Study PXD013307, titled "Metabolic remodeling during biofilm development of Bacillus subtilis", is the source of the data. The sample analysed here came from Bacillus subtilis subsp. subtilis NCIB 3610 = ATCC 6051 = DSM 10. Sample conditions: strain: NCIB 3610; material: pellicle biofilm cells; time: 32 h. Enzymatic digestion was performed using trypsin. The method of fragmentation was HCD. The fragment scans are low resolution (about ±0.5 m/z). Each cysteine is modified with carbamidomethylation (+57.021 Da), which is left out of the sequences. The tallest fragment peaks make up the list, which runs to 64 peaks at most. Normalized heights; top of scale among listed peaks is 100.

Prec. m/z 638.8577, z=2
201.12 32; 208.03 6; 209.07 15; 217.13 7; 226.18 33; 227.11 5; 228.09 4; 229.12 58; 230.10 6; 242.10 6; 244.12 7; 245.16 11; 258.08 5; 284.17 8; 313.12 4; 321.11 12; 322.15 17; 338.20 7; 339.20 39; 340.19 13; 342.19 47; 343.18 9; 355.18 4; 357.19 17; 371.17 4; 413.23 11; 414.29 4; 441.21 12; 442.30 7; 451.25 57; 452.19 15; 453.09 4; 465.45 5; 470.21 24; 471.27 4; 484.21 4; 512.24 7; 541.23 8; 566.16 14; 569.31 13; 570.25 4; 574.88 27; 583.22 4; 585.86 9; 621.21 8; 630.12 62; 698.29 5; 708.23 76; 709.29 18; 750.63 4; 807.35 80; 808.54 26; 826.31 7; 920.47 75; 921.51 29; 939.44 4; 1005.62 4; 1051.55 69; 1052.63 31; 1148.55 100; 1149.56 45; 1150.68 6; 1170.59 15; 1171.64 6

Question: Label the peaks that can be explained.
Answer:
338.20  y2 +YR
451.25  y3 +I
566.16  y4 +D
708.23  y6 +AA
807.35  y7 +V
920.47  y8 +L
1051.55  y9 +M
1148.55  y10 +P
574.88  y10²⁺
226.18  b2 +KP
357.19  b3 +M
470.21  b4 +L
569.31  b5 +V
826.31  b8 +AAD
939.44  b9 +I
321.11  y2-NH3
208.03  b2-H2O
209.07  b2-NH3
339.20  b3-H2O
630.12  parent-H2O²⁺
471.27  b4 M+1
570.25  b5 M+1
709.29  y6 M+1
808.54  y7 M+1
1052.63  y9 M+1
1149.56  y10 M+1

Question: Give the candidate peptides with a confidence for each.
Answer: KPMLVAADIYR (prob. 0.99)